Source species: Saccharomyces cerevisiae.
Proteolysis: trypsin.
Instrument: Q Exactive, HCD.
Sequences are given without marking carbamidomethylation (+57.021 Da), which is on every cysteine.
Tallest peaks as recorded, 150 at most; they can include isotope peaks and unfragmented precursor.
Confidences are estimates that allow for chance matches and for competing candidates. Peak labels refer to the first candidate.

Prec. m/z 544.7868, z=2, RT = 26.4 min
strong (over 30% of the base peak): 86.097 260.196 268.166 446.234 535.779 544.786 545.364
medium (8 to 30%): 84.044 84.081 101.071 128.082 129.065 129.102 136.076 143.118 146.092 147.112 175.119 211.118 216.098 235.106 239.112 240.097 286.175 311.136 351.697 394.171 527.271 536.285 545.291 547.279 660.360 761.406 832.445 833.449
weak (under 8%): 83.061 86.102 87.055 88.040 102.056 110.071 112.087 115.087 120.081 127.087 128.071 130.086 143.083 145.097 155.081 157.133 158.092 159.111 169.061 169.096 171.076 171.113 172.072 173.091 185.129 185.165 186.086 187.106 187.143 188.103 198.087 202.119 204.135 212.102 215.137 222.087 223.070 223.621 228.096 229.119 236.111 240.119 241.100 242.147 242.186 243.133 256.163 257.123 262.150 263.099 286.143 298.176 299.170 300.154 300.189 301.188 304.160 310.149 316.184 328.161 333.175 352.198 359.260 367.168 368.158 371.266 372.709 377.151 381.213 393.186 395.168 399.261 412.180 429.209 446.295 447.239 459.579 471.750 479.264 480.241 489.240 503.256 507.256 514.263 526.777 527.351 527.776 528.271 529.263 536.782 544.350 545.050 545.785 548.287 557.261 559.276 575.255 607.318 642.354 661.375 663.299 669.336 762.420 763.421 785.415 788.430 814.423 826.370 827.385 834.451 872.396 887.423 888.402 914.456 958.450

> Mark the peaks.
175.119	y1
262.150	y2
446.234	y4
547.279	y5
660.360	y6
761.406	y7
381.213	y7 2+
832.445	y8
257.123	b2
328.161	b3
429.209	b4
914.456	b9
158.092	y1-NH3
529.263	y5-H2O
642.354	y6-H2O
814.423	y8-H2O
471.750	y9-H2O 2+
239.112	b2-H2O
240.097	b2-NH3
310.149	b3-H2O
311.136	b3-NH3
412.180	b4-NH3
101.071	a1
535.779	p-H2O 2+
544.786	p 2+
268.166	ATL-H2O internal
286.175	ATL internal
298.176	TLT-H2O internal
316.184	TLT internal
84.044	immonium Q-NH3
86.097	immonium L/I
112.087	immonium R-NH3
241.100	b2-NH3 13C
447.239	y4 13C
536.285	p-H2O 2+ 13C
536.782	p-H2O 2+ 13C2
545.291	p 2+ 13C
548.287	y5 13C
833.449	y8 13C
834.451	y8 13C2

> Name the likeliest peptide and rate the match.
QQATLTPSSR
Confidence: 0.99

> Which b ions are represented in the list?
b2, b3, b4 and b9.